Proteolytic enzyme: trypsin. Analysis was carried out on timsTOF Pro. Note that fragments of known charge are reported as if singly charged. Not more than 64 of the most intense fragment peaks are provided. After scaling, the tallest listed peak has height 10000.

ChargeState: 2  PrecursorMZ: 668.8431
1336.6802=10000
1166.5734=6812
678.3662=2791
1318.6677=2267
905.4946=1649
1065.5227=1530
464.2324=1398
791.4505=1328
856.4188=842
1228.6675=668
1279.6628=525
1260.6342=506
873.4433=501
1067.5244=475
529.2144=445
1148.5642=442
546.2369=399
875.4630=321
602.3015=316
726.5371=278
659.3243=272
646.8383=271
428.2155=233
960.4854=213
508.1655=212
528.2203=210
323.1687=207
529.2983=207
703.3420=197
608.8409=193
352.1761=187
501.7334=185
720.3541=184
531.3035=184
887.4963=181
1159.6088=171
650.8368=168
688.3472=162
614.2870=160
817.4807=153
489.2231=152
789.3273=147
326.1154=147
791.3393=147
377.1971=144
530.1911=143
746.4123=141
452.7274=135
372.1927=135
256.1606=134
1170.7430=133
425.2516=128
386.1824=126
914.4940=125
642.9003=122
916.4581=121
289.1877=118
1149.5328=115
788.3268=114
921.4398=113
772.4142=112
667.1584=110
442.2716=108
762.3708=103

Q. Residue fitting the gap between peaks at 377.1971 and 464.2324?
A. Gap: 87.0353 | Match: serine (S) | Residue mass: 87.0320

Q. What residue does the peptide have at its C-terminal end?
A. K, that is, lysine.

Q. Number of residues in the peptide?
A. It contains 11 residues.

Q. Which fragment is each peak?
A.
1336.68  precursor
1166.57  y9
678.37  y5
905.49  y7
1065.52  y8
464.23  y4
791.45  y6
856.42  b7-NH3
1279.66  y10
873.44  b7
529.21  b5-NH3
1148.56  y9-H2O
546.24  b5
659.32  b6
428.22  b7-H2O(2+)
960.49  b8
528.22  b5-H2O
529.30  internal NIK(hib)S
887.50  y7-H2O
377.20  y3
1149.53  y9-NH3

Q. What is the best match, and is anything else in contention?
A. GITC(cam)NIK(hib)STEK
Est. probability: 90%

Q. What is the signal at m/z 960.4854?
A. m/z 960.4854 = b8; the first 8 residues (GITCNIKS), charge 1+.

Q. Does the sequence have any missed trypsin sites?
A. It has none.